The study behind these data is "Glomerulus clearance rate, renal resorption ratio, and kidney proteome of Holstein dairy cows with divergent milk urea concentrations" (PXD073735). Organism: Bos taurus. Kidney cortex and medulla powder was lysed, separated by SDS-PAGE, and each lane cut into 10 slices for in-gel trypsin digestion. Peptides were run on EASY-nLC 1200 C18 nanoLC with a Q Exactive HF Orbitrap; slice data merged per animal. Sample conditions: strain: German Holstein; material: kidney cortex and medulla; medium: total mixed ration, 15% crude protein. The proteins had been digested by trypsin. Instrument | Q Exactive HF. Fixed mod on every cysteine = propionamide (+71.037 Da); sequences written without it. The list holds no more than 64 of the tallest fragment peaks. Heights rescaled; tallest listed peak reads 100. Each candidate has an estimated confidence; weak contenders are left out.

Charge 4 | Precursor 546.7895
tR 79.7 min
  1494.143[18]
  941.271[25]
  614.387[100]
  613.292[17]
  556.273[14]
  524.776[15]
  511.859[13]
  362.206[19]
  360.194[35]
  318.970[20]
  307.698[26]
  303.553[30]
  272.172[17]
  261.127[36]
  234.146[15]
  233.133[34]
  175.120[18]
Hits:
* M[+15.9949]LVSSEDVLHSWAVPSLGLK (confidence 0.60)
* something else (confidence 0.40)
Fragment ions:
233.133 a2
261.127 b2
307.698 y6++
360.194 b3
614.387 y6